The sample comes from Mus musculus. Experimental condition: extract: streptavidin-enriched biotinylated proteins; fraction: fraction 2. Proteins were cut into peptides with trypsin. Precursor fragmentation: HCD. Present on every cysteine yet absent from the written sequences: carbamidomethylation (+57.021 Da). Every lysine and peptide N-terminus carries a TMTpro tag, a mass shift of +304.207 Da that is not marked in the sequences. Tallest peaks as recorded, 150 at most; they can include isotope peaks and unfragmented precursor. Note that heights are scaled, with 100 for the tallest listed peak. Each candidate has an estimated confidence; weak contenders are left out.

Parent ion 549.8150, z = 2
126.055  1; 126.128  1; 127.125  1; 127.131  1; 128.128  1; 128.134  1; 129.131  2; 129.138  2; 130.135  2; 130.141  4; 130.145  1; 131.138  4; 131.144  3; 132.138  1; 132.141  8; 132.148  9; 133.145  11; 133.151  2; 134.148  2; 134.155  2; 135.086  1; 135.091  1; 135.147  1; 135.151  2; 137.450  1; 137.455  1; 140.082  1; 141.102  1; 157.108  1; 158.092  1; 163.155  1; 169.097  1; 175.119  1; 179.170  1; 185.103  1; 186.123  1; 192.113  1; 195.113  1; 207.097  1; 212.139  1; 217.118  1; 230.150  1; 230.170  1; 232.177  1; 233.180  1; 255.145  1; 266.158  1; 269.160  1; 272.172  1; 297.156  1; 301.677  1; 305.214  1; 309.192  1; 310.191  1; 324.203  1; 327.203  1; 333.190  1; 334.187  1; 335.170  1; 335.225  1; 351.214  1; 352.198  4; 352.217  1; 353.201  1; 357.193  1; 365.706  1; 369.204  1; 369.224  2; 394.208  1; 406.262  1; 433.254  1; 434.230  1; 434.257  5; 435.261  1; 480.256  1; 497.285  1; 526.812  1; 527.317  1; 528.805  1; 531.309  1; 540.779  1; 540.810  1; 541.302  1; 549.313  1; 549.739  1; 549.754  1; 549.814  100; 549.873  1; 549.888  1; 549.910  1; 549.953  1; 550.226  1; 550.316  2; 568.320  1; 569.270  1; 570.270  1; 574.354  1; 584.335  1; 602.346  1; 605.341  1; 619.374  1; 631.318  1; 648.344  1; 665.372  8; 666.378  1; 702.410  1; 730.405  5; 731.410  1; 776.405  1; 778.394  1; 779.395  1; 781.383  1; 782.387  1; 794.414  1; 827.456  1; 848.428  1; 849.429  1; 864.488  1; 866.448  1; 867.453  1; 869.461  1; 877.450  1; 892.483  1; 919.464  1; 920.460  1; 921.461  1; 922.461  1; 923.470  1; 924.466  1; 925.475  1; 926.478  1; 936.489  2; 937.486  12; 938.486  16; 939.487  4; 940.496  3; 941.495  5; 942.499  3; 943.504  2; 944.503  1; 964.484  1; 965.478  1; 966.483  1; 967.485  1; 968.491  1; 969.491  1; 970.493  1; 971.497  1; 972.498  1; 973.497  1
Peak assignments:
m/z 175.119: y1
m/z 272.172: y2
m/z 369.224: y3
m/z 497.285: y4
m/z 568.320: y5
m/z 665.372: y6
m/z 333.190: y6(2+)
m/z 434.257: b1
m/z 531.309: b2
m/z 602.346: b3
m/z 730.405: b4
m/z 827.456: b5
m/z 157.108: y1-H2O
m/z 158.092: y1-NH3
m/z 255.145: y2-NH3
m/z 351.214: y3-H2O
m/z 352.198: y3-NH3
m/z 480.256: y4-NH3
m/z 648.344: y6-NH3
m/z 584.335: b3-H2O
m/z 406.262: a1
m/z 574.354: a3
m/z 702.410: a4
m/z 540.810: precursor-H2O(2+)
m/z 541.302: precursor-NH3(2+)
m/z 549.814: precursor(2+)
m/z 297.156: int. PAQ
m/z 394.208: int. PAQP
m/z 305.214: tag ion
m/z 126.128: reporter
m/z 127.125: reporter
m/z 127.131: reporter
m/z 128.128: reporter
m/z 128.134: reporter
m/z 129.131: reporter
m/z 129.138: reporter
m/z 130.135: reporter
m/z 130.141: reporter
m/z 130.145: reporter
m/z 131.138: reporter
m/z 131.144: reporter
m/z 132.138: reporter
m/z 132.141: reporter
m/z 132.148: reporter
m/z 133.145: reporter
m/z 133.151: reporter
m/z 134.148: reporter
m/z 134.155: reporter
m/z 135.147: reporter
m/z 135.151: reporter
m/z 352.217: y3-H2O+i
m/z 353.201: y3-NH3+i
m/z 435.261: b1+i
m/z 666.378: y6+i
m/z 731.410: b4+i
Best hit: EPAQPPR
Confidence: secure
Formula: C42[13C]7H80N12[15N]2O14
Precursor error: +0.0 ppm
Share of listed intensity explained: 73%
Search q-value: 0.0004
Source protein: [F-actin]-monooxygenase MICAL3 (Mical3, Q8CJ19)
Location: 1500-1506
Species: Mus musculus
Measured neutral mass: 1097.615 Da
Stretches of unproven order: none